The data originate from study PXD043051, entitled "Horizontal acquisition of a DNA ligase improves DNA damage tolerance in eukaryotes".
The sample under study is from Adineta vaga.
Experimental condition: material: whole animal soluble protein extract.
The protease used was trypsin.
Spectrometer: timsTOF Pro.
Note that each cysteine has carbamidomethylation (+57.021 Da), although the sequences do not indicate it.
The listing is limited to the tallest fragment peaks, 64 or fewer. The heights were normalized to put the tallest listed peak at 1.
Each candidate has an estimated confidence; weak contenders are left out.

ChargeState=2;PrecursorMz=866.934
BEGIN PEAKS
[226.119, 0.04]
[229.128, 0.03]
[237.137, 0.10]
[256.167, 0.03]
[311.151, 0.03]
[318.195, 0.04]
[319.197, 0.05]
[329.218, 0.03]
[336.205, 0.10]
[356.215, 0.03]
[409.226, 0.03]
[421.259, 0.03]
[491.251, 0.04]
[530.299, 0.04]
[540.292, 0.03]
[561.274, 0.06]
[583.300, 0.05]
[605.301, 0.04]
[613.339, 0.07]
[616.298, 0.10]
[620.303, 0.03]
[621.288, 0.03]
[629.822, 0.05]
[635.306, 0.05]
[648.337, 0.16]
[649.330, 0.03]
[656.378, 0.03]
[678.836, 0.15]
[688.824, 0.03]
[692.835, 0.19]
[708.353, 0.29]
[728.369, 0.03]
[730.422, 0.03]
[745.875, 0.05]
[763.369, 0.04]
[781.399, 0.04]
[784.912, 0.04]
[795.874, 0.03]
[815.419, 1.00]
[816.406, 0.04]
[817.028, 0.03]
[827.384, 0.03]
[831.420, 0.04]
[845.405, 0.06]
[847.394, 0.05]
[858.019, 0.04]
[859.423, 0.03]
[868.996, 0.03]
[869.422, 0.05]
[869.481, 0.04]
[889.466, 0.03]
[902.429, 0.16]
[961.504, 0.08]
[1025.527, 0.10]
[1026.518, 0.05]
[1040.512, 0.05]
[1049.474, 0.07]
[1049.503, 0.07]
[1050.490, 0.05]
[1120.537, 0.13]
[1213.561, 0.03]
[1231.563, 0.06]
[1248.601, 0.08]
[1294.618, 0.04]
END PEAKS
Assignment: ATALQQAFGHPMAYAR [99%]
Mods: none; Molecular formula: C77H117N23O21S; Calculated monoisotopic mass: 1731.8515 Da; Explained intensity: 27%; Cleavages seen: 8 of 15; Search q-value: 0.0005; Observed mass: 1731.853 Da; Residues whose order the peaks leave open: A1-L4, P11-A13, Y14-R16
Assigned peaks:
BEGIN PEAKS
[226.119, 0.04] (b3-18)
[229.128, 0.03] (y2-17)
[237.137, 0.10] (?)
[256.167, 0.03] (?)
[311.151, 0.03] (?)
[318.195, 0.04] (?)
[319.197, 0.05] (?)
[329.218, 0.03] (?)
[336.205, 0.10] (?)
[356.215, 0.03] (?)
[409.226, 0.03] (y3)
[421.259, 0.03] (?)
[491.251, 0.04] (?)
[530.299, 0.04] (?)
[540.292, 0.03] (?)
[561.274, 0.06] (?)
[583.300, 0.05] (?)
[605.301, 0.04] (?)
[613.339, 0.07] (b6)
[616.298, 0.10] (y11-17^2)
[620.303, 0.03] (?)
[621.288, 0.03] (?)
[629.822, 0.05] (?)
[635.306, 0.05] (?)
[648.337, 0.16] (?)
[649.330, 0.03] (?)
[656.378, 0.03] (?)
[678.836, 0.15] (?)
[688.824, 0.03] (y12^2)
[692.835, 0.19] (?)
[708.353, 0.29] (y6)
[728.369, 0.03] (?)
[730.422, 0.03] (?)
[745.875, 0.05] (?)
[763.369, 0.04] (?)
[781.399, 0.04] (?)
[784.912, 0.04] (?)
[795.874, 0.03] (?)
[815.419, 1.00] (?)
[816.406, 0.04] (?)
[817.028, 0.03] (?)
[827.384, 0.03] (?)
[831.420, 0.04] (b8)
[845.405, 0.06] (y7)
[847.394, 0.05] (?)
[858.019, 0.04] (?)
[859.423, 0.03] (?)
[868.996, 0.03] (?)
[869.422, 0.05] (?)
[869.481, 0.04] (?)
[889.466, 0.03] (?)
[902.429, 0.16] (y8)
[961.504, 0.08] (?)
[1025.527, 0.10] (b10)
[1026.518, 0.05] (?)
[1040.512, 0.05] (?)
[1049.474, 0.07] (?)
[1049.503, 0.07] (y9)
[1050.490, 0.05] (?)
[1120.537, 0.13] (y10)
[1213.561, 0.03] (?)
[1231.563, 0.06] (y11-17)
[1248.601, 0.08] (y11)
[1294.618, 0.04] (?)
END PEAKS